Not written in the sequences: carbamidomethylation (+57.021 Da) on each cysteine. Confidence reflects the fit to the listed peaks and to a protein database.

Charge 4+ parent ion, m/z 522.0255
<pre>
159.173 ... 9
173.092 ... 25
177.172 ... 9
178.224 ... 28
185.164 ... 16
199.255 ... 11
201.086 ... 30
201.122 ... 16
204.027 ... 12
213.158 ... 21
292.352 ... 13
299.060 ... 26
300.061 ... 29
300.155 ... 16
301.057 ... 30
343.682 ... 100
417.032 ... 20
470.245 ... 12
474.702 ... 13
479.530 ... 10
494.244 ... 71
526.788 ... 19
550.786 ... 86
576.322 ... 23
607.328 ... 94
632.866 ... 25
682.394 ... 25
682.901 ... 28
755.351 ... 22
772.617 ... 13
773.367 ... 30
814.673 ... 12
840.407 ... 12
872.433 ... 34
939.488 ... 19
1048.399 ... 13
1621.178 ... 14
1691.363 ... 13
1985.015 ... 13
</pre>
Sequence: KGDELETVILSVDPERER
Est. probability: 0.90
Other contenders: none found
Theoretical neutral mass: 2084.0750 Da | Share of listed intensity explained: 48%
Peak assignments:
<pre>
159.173 ... 9 none
173.092 ... 25 none
177.172 ... 9 none
178.224 ... 28 none
185.164 ... 16 VI-28 internal
199.255 ... 11 none
201.086 ... 30 none
201.122 ... 16 TV internal
204.027 ... 12 none
213.158 ... 21 VI internal
292.352 ... 13 none
299.060 ... 26 none
300.061 ... 29 none
300.155 ... 16 none
301.057 ... 30 none
343.682 ... 100 y5^2
417.032 ... 20 none
470.245 ... 12 none
474.702 ... 13 none
479.530 ... 10 none
494.244 ... 71 y8^2
526.788 ... 19 none
550.786 ... 86 y9^2
576.322 ... 23 none
607.328 ... 94 y10^2
632.866 ... 25 none
682.394 ... 25 none
682.901 ... 28 none
755.351 ... 22 b7-18
772.617 ... 13 none
773.367 ... 30 b7
814.673 ... 12 none
840.407 ... 12 none
872.433 ... 34 b8
939.488 ... 19 none
1048.399 ... 13 none
1621.178 ... 14 none
1691.363 ... 13 none
1985.015 ... 13 none
</pre>

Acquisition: Digestion was done with trypsin. Fragment spectra were generated by HCD and measured on Orbitrap Fusion Lumos.